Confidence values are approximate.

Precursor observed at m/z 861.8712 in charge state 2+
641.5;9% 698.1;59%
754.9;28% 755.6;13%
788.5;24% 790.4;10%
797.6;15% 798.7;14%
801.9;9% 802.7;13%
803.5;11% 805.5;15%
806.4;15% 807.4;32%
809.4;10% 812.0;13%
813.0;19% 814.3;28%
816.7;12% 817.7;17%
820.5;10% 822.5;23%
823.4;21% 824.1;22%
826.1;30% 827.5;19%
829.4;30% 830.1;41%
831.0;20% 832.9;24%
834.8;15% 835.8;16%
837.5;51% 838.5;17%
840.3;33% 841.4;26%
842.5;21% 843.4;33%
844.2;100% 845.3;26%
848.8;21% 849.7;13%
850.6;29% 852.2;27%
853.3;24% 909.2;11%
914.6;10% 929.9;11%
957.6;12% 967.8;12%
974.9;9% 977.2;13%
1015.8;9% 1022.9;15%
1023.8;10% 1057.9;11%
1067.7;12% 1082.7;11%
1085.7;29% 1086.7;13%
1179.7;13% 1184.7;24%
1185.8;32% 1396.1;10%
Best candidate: VDNPIVEM[Oxidation]DGDEM[Oxidation]AR
Match probability: 90%
Mods: oxidation on M8 and oxidation on M13
Elemental formula: C68H111N19O29S2
Calculated mass: 1721.7237 Da
Residues whose order the peaks leave open: V1-D2, P4-M8, D9-R15
Fragment ions: {"y(12)++": 698.1, "y(13)++": 754.9, "y(7)": 809.4, "b(8)": 914.6}

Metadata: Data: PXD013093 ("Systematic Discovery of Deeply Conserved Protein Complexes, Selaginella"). Taxon: Selaginella moellendorffii. Sample conditions: run type: fraction series; material: green tissue; extract: native protein extract, size exclusion chromatography; fraction: SEC fraction 04. The peptides result from digestion with trypsin. The spectra were recorded on Orbitrap Fusion Lumos. Fragments were measured at unit resolution, so match them within 0.5 m/z.